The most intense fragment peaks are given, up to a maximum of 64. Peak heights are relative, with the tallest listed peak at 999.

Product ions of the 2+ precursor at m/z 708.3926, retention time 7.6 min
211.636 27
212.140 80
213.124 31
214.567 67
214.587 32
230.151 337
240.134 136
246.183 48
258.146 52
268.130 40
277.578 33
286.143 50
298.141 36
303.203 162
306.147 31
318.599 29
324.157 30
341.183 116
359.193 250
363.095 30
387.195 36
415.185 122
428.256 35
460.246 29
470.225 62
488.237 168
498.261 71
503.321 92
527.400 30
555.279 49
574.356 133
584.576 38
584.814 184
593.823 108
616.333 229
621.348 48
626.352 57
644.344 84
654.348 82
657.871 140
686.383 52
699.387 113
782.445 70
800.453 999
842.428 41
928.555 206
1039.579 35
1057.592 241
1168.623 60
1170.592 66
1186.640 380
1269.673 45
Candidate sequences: {"TKEEKPEAK[+72.0211]GVK": "90%"}
Mods: lactylation on K9
Chemical formula: C61H106N16O22
Calculated monoisotopic mass: 1414.7668 Da
Cleavages seen: 10 of 11
Order not shown by the fragments: P6-E7
Annotated peaks:
y7 800.453
y10 1186.640
b2 230.151
b3 359.193
y9 1057.592
b5 616.333
y8 928.555
y10-H2O(2+) 584.814
b4 488.237
y3 303.203
y11(2+) 657.871
KE-H2O internal 240.134
y5 574.356
b3-H2O 341.183
precursor-H2O(2+) 699.387
y10(2+) 593.823
y4 503.321
PEAK[+72.0211]GV internal 654.348
b2-H2O 212.140
PEAK[+72.0211] internal 498.261
y7-H2O 782.445
b4-H2O 470.225
y10-H2O 1168.623
KE internal 258.146
PEAK[+72.0211]G internal 555.279
y2 246.183
b11 1269.673
b7 842.428
PEA internal 298.141
y9-H2O 1039.579
b2-NH3 213.124

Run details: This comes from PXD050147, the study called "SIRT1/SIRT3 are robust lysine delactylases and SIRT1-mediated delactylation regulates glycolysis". The material is from Homo sapiens. Experimental condition: strain: HepG2; material: cells; health: hepatoblastoma; genotype: wild type; extract: lysine lactylation peptide enrichment (pan anti-Kla). The enzyme used for digestion was trypsin. The mass spectrometer used was Q Exactive HF, with HCD as the fragmentation method.